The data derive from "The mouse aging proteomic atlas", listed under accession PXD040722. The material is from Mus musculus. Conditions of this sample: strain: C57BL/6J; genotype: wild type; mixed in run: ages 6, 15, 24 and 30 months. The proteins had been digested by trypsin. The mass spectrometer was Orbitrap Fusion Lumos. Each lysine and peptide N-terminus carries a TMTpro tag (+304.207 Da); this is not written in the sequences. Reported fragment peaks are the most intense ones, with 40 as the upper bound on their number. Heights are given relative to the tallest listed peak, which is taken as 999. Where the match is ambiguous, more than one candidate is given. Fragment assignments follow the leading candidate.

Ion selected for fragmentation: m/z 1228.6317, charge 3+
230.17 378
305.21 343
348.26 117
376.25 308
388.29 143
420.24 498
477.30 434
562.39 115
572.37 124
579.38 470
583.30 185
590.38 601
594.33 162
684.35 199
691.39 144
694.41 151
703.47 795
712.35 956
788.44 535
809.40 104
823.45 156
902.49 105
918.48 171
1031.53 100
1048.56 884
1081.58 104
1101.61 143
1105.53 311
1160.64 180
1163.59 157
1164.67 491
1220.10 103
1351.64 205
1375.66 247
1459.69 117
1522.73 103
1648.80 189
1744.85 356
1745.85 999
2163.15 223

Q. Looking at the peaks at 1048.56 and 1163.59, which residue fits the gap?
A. Difference 115.03, in line with aspartate (D) (residue mass 115.03).

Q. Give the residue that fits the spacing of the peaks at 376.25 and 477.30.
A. gap=101.05; residue=threonine (T); residue mass=101.05

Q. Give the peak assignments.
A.
579.38  y2
694.41  y3
823.45  y4
1048.56  y6
1163.59  y7
1375.66  y9
1522.73  y10
376.25  b1
477.30  b2
590.38  b3
703.47  b4
1101.61  b8
1081.58  b15^2
1031.53  y6-NH3
572.37  b3-H2O
348.26  a1
562.39  a3
902.49  int PQEDK
918.48  int PEGDKS
305.21  intact tag

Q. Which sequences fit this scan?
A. {"ATLLPEGDKSPEEADFPDDPQEDKQ": "confident, 99%"}

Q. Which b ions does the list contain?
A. b1, b2, b3, b4, b8 and b15.

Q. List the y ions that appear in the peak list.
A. y2, y3, y4, y6, y7, y9 and y10.

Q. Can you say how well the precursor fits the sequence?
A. Calculated m/z 1228.6297 implies an error of +1.7 ppm.